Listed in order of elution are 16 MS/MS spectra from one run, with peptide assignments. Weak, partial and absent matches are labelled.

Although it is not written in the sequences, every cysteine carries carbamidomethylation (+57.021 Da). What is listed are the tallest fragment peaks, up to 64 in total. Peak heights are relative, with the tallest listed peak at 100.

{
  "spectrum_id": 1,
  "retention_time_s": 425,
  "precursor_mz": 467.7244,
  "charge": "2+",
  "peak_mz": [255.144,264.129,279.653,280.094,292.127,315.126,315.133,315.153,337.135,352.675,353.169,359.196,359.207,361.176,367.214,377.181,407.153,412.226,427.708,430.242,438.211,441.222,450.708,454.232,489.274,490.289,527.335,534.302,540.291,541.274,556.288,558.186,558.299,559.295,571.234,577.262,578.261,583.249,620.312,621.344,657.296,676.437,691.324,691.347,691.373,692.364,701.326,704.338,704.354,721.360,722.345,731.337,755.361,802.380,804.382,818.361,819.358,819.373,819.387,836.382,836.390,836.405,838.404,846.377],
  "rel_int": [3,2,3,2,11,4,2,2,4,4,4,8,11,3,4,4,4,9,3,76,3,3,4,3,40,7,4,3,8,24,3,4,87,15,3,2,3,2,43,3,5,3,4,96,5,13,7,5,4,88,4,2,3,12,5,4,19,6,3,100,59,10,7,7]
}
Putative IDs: {"DQAMSQVR": 0.80}
Peaks accounted for:
y6 691.347
y5 620.312
y4 489.274
y7-NH3 802.380
b3 315.133

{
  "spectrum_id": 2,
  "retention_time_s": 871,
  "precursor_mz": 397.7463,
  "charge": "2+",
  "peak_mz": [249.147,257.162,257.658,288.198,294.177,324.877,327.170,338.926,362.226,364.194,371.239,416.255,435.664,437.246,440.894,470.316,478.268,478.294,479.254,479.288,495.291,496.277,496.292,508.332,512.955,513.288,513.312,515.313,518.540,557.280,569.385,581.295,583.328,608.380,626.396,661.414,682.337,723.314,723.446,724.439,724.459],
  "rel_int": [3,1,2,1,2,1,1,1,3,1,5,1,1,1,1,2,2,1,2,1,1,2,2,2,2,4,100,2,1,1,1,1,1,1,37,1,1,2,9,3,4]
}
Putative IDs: {"APLPQLR": 0.98}
PTMs: none | Monoisotopic mass: 793.4810 Da | Matched intensity: 73% | Order not shown by the fragments: L6-R7
Peaks accounted for:
y4 513.312
y5 626.396
y6 723.446
y6++ 362.226
y4-NH3 496.292
y4++ 257.162
y3 416.255
y2 288.198

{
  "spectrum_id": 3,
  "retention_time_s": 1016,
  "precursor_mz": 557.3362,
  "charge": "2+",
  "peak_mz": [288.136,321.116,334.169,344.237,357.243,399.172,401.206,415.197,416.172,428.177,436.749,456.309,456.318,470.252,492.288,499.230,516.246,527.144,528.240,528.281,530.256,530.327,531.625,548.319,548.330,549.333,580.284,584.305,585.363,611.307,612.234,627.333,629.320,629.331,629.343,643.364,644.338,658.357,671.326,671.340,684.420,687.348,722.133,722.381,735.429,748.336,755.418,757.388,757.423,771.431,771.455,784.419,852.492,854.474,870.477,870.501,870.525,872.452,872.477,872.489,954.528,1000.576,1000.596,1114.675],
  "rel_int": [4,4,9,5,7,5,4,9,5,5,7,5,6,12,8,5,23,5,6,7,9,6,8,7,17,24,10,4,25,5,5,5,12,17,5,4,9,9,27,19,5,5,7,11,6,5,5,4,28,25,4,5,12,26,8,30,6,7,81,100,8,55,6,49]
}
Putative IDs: {"LKTWEVLPK": 0.99}
PTMs: none | Monoisotopic mass: 1112.6594 Da | Matched intensity: 46% | Order not shown by the fragments: P8-K9
Peaks accounted for:
y7 872.489
y8 1000.576
b7 870.501
b6 757.423
y7-H2O 854.474
y5 585.363
y6 771.431
internal-TWEV 516.246
precursor-H2O++ 548.330
b7-H2O 852.492
internal-WEV 415.197
b5 658.357
y8-NH3++ 492.288
internal-WEVL 528.281
y7++ 436.749
y3 357.243
y4 456.318
internal-TW 288.136

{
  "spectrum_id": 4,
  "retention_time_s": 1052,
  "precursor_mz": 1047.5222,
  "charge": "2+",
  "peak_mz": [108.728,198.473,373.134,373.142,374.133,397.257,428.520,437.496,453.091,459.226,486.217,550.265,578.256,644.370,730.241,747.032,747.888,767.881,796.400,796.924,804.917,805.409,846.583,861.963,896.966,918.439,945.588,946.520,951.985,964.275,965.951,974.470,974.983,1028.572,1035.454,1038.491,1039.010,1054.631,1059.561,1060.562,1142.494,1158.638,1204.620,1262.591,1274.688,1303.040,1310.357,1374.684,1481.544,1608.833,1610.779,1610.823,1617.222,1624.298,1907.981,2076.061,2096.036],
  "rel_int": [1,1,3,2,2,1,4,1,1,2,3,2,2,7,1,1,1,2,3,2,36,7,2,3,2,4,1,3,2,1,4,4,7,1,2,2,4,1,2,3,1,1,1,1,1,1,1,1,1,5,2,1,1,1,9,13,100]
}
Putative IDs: {"ADDAIPHTDVLNSTAQGQLK": 0.90}
PTMs: none | Monoisotopic mass: 2093.0389 Da | Matched intensity: 32% | Order not shown by the fragments: A1-D2, P6-D9, L11-N12, S13-T14, A15-L19
Peaks accounted for:
y15++ 804.917
y18 1907.981
y6 644.370
y15 1608.833
b19++ 974.470
precursor-NH3++ 1039.010
b19-NH3++ 965.951
b5 486.217
b4 373.134
y15-NH3++ 796.400
y17++ 896.966
y10 1059.561
b10 1035.454
y11 1158.638
y14-NH3++ 747.888
b12 1262.591

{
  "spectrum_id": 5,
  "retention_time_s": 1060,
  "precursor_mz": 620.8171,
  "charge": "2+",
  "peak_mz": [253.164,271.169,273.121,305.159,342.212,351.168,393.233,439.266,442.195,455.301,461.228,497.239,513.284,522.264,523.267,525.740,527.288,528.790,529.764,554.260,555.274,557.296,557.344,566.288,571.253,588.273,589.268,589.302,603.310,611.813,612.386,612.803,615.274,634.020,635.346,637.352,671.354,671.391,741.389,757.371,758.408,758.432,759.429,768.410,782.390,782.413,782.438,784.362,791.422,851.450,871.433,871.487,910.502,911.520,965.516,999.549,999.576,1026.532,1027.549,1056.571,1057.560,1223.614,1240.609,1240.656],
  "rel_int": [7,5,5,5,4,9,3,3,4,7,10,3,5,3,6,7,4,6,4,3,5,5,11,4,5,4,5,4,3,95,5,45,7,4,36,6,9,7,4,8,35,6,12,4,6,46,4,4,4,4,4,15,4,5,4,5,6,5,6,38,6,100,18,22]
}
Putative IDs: {"QSDKFLEAFR": 0.99}
PTMs: none | Monoisotopic mass: 1239.6248 Da | Matched intensity: 27% | Order not shown by the fragments: Q1-D3, E7-R10
Peaks accounted for:
precursor-H2O++ 611.813
y6 782.413
y5 635.346
y2-NH3 305.159
y7 910.502
b5-H2O 588.273
b4-NH3 442.195
y4 522.264

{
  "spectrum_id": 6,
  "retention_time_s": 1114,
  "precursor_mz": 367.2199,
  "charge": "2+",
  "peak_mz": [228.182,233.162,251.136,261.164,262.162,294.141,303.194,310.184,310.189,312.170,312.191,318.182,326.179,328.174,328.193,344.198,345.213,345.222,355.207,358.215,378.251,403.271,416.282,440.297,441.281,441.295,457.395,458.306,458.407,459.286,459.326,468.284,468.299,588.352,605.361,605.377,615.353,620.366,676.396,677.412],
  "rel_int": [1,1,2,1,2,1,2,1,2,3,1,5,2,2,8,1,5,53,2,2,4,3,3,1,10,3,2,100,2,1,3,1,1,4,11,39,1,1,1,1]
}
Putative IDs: {"GAFLGLR": 0.90}
PTMs: none | Monoisotopic mass: 732.4283 Da | Matched intensity: 77% | Order not shown by the fragments: G1-A2, G5-R7
Peaks accounted for:
y4 458.306
y3 345.222
y5 605.377
y4-NH3 441.281
y3-NH3 328.193
internal-FLG 318.182
y5-NH3 588.352
precursor-H2O++ 358.215
y5++ 303.194
y4-H2O 440.297

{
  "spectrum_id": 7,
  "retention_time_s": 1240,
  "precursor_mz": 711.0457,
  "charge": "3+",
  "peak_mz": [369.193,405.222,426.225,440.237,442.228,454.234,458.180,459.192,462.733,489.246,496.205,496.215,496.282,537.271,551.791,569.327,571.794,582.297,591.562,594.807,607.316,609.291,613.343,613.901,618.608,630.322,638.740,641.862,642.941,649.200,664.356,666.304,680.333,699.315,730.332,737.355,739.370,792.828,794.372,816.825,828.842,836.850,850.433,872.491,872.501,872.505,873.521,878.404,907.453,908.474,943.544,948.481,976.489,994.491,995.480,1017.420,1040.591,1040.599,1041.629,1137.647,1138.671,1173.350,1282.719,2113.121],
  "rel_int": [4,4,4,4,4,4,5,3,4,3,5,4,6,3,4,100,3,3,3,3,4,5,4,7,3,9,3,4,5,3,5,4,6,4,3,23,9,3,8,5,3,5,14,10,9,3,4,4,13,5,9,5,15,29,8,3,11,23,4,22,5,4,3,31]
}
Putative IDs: {"ATHDALAGIGSPPAPTVEVVTK": 0.90}
PTMs: none | Monoisotopic mass: 2130.1321 Da | Matched intensity: 54% | Order not shown by the fragments: A1-A5, P15-K22
Peaks accounted for:
y11++ 569.327
b11 994.491
y10 1040.599
b8 737.355
y11 1137.647
b11-H2O 976.489
b9 850.433
b10 907.453
y9 943.544
b14++ 630.322
b7 680.333
b6 609.291
b5 496.215
b10++ 454.234
y8 872.505
b12-H2O++ 537.271
b13++ 594.807

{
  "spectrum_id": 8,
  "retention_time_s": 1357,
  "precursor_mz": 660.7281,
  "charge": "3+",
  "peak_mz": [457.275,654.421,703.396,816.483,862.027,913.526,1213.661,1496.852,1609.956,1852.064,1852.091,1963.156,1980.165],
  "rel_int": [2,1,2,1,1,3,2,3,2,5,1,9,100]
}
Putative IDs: {"KELLGIIGDKPITAAELAK": 0.90}
PTMs: none | Monoisotopic mass: 1979.1667 Da | Matched intensity: 89% | Order not shown by the fragments: G5-I6, G8-K10, T13-K19
Peaks accounted for:
precursor 1980.165
y15 1496.852
y9 913.526
y16 1609.956
y12 1213.661
y9++ 457.275
y7 703.396
y8 816.483
y17++ 862.027
y18 1852.091
b6 654.421

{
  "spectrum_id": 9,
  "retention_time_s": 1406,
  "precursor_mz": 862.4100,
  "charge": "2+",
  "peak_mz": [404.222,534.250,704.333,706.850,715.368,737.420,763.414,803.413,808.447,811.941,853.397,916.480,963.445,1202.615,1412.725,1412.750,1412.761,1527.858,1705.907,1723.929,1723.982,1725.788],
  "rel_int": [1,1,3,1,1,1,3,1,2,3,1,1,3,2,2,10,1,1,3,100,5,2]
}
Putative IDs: {"DGLFTNLTTGSDVNNR": 0.60}
Peaks accounted for:
y6 704.333
y9 963.445
precursor-H2O++ 853.397
b5 534.250
Probably co-isolated: TPLPLSQAIVNADGTAR, 2+, precursor 862.47. Ions: y4 404.222, b7 737.420, y9 916.480, y12 1202.615, y14 1412.750

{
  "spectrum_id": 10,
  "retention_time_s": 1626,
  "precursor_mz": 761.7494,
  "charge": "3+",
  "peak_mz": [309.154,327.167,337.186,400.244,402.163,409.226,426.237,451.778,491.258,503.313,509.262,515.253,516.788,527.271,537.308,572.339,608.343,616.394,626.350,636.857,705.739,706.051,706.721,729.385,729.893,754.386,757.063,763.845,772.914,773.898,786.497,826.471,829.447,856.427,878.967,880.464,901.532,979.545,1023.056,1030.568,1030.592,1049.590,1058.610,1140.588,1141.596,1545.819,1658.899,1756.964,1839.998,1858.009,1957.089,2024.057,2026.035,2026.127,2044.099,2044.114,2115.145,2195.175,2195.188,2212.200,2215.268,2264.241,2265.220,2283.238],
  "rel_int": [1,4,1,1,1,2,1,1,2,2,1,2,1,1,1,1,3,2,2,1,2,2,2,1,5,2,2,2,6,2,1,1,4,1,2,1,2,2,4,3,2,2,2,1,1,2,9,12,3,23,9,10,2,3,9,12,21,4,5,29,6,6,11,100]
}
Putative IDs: {"APASVTVISGQEIEDGLIKDIK": 0.99}
PTMs: none | Monoisotopic mass: 2282.2369 Da | Matched intensity: 74% | Order not shown by the fragments: G10-Q11, G16-L17, K19-D20, I21-K22
Peaks accounted for:
precursor 2283.238
y21 2212.200
y17 1858.009
y20 2115.145
y19 2044.114
y16 1756.964
b20 2024.057
y18 1957.089
y14++ 772.914
y21-NH3 2195.175
y15++ 829.447
b4 327.167
b7-H2O 608.343
y17-H2O 1839.998
y19-H2O 2026.127
y9 1030.568
y8 901.532
b7 626.350
y5 616.394
y4 503.313
y13++ 729.385
internal-SGQE 402.163
b5 426.237
y10++ 572.339
y11++ 636.857
b12 M+1 1141.596
b6-H2O 509.262
b12 1140.588
b9 826.471
y7 786.497
b4-H2O 309.154

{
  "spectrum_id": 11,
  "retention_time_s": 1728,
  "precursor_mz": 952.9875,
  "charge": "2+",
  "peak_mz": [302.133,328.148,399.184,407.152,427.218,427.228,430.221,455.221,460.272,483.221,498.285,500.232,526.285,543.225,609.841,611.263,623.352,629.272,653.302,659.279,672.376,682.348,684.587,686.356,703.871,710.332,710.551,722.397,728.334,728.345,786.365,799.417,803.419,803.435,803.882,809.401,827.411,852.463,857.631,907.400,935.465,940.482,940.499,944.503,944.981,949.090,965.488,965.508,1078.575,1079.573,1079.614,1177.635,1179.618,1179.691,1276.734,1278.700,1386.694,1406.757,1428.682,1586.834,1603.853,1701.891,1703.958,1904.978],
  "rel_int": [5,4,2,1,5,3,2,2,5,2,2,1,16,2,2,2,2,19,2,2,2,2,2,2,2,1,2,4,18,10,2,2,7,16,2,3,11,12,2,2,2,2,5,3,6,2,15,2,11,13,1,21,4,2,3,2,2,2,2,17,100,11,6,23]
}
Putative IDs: {"SDVPTEVVINEYVEIAK": 0.99}
PTMs: none | Monoisotopic mass: 1903.9779 Da | Matched intensity: 69% | Order not shown by the fragments: S1-V3, N10-E11, Y12-V13, E14-K17
Peaks accounted for:
y14 1603.853
precursor 1904.978
y10 1177.635
b6 629.272
y14-NH3 1586.834
internal-PTEVV 526.285
y8 965.488
y9 M+1 1079.573
y9 1078.575
b8 827.411
b7 728.345
internal-VPTE 427.218
y4 460.272
b3 302.133
b9 940.499
y6 722.397
internal-PTE 328.148
y11 1276.734
b8-H2O 809.401
b6-H2O 611.263
a8 799.417
b13-NH3 1428.682
b4 399.184
internal-NEY 407.152
b5 500.232
b7-H2O 710.332

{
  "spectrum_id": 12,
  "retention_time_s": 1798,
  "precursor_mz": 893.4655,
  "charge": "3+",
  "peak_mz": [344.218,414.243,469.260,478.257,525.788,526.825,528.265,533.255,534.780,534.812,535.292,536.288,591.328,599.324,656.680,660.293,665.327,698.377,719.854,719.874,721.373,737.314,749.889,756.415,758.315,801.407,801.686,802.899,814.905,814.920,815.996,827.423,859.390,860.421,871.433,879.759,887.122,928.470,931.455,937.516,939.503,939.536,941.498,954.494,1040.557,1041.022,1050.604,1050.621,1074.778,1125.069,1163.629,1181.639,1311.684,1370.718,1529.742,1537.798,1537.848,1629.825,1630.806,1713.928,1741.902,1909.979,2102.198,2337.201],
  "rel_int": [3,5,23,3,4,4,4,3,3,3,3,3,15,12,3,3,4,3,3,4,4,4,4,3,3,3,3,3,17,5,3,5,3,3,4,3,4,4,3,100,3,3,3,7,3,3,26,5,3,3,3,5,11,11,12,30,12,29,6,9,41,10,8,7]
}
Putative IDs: {"AGVAGDKVEQIIMGCVLPAGLGQAPAR": 0.90}
PTMs: only the fixed ones | Monoisotopic mass: 2677.4044 Da | Matched intensity: 53% | Order not shown by the fragments: A1-K7, Q10-I11, M13-C15, P18-A19, G20-L21, G22-Q23, A24-R27
Peaks accounted for:
y10 937.516
b17 1741.902
y11 1050.604
y10++ 469.260
b16++ 814.905
b12++ 591.328
b7 599.324
b15 1529.742
b19 1909.979
b12 1181.639
b9 827.423
y4 414.243
b11-H2O++ 525.788
b21++ 1040.557
b12-H2O 1163.629
b11++ 534.780
b8 698.377

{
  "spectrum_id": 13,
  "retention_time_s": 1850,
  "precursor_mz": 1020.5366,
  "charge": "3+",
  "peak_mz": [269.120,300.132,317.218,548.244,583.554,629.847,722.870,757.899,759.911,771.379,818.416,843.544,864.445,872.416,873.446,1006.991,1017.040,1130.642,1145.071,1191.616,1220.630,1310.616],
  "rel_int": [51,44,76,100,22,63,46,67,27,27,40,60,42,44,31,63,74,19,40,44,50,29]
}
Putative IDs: {"TLISTSSQQVNQGVAMVGQTGEALQTIVAK": 0.60}
Peaks accounted for:
y3 317.218
y12++ 629.847
y8 843.544
y24-NH3++ 1220.630
internal-NQG 300.132
b8 818.416
y11 1130.642

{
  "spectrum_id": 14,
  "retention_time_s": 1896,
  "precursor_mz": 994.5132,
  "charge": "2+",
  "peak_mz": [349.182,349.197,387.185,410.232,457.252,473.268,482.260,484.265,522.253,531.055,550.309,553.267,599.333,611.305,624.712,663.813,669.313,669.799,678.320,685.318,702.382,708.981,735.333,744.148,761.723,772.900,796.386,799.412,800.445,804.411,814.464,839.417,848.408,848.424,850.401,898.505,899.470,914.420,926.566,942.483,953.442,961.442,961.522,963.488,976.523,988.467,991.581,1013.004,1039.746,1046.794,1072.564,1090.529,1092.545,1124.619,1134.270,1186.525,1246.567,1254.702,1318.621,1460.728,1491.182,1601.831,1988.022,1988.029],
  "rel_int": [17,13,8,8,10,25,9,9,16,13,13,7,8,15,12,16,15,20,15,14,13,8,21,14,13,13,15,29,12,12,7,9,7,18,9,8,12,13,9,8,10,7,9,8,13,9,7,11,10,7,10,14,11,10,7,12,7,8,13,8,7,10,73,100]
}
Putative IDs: {"GLESLGLEVEILGEAEMAK": 0.90}
PTMs: none | Monoisotopic mass: 1987.0184 Da | Matched intensity: 25% | Order not shown by the fragments: G1-S4, L5-E8, E10-I11, E14-E16, M17-K19
Peaks accounted for:
precursor 1988.022
b8 799.412
y7 735.333
y8 848.424
y6 678.320
y10 1090.529
y3 349.197
y15 1601.831
b5-H2O 482.260
b4 387.185
b9 898.505

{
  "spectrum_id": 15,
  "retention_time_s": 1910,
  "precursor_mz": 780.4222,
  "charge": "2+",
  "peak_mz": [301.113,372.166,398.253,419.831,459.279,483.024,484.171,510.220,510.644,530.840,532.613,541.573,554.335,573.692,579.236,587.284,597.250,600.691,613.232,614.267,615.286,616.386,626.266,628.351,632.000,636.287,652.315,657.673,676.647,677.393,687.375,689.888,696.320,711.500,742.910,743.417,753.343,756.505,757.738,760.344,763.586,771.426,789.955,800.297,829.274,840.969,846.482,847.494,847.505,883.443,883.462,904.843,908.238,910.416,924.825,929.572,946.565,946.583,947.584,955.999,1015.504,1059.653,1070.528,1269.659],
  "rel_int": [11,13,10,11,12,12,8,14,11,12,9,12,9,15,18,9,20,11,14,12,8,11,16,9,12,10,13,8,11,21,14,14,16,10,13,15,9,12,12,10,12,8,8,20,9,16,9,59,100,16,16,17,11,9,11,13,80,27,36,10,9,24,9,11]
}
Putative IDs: {"AEADNLVGIFAALAGK": 0.90}
PTMs: none | Monoisotopic mass: 1558.8355 Da | Matched intensity: 32% | Order not shown by the fragments: A1-N5, G8-I9, F10-K16
Peaks accounted for:
y9 847.505
y10 946.565
y11 1059.653
y7 677.393
b6-NH3 597.250
b9 883.443
b7-NH3 696.320
b6 614.267
internal-ADN 301.113
b8-NH3 753.343
b5-NH3 484.171
precursor-H2O++ 771.426

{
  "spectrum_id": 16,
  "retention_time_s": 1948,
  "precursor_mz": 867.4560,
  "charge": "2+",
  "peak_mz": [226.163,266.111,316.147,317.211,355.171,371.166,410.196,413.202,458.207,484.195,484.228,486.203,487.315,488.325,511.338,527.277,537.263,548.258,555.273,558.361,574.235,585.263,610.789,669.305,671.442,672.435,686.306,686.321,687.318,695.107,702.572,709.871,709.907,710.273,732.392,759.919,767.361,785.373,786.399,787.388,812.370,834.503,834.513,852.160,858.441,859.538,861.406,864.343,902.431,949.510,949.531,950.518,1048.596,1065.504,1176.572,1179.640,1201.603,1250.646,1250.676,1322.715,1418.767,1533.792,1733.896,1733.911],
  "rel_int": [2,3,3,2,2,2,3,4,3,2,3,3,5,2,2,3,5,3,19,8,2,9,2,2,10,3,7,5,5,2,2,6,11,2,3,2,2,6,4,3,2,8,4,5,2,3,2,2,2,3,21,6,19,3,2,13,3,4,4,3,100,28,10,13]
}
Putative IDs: {"SLDPAAMVDYLAGLVAK": 0.99}
PTMs: none | Monoisotopic mass: 1732.9070 Da | Matched intensity: 65% | Order not shown by the fragments: S1-L2, G13-K17
Peaks accounted for:
y14 1418.767
y15 1533.792
y9 949.531
b6 555.273
y10 1048.596
precursor 1733.911
y11 1179.640
y7 671.442
y6 558.361
b8 785.373
y5 487.315
b6-H2O 537.263
b7 686.321
y12 1250.676
b4 413.202
y8 834.513
a6 527.277
b3 316.147
precursor-H2O++ 858.441
b11 1176.572
b8-H2O 767.361

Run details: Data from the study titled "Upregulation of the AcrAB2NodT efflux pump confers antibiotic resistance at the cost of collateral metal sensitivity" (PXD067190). The origin of the sample is Caulobacter vibrioides. Recorded for this sample: material: whole cells (total protein fraction). Proteins were digested with trypsin. Instrument | timsTOF Pro.